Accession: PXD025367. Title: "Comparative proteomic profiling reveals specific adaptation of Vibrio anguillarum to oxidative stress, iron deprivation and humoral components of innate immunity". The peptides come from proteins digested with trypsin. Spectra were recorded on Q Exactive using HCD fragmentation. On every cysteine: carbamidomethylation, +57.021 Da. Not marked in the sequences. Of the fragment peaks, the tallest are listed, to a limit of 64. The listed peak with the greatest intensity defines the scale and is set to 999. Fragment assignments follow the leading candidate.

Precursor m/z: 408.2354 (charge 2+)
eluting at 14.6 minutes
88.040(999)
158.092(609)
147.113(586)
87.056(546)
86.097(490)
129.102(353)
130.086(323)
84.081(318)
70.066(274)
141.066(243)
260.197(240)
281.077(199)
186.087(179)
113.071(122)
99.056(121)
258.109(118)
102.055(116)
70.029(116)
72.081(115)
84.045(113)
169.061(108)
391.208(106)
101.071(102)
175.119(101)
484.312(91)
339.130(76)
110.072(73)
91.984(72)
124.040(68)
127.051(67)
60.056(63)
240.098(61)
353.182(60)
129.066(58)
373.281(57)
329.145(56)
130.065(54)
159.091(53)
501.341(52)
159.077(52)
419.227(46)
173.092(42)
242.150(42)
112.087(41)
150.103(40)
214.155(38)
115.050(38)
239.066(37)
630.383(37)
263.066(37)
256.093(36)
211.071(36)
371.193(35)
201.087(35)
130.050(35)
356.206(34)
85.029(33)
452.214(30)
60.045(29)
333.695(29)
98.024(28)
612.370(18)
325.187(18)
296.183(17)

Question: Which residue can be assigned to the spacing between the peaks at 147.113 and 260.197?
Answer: The difference is 113.084, which corresponds to leucine or isoleucine (L/I), residue mass 113.084.

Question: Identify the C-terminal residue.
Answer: K = lysine.

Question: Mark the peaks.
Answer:
y1	147.113
y2	260.197
y3	373.281
y4	501.341
y5	630.383
b2	186.087
y1-H2O	129.102
y1-NH3	130.086
y4-NH3	484.312
y5-H2O	612.370
b2-NH3	169.061
a1	87.056
a2	158.092
int AEQ	329.145
int EQI-H2O	353.182
int EQI	371.193
immonium E-H2O	84.045
immonium K-NH3	84.081
immonium L/I	86.097
immonium Q	101.071
immonium E	102.055

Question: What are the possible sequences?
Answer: NAEQILK - 99%

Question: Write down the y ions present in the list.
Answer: y1, y2, y3, y4 and y5.

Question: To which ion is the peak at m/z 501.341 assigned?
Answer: m/z 501.341 is labelled y4, which refers to the last 4 residues (QILK), charge 1+.

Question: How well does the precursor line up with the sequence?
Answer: The computed m/z is 408.2347; the error is therefore +1.7 ppm.

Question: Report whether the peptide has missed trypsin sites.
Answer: Count: 0.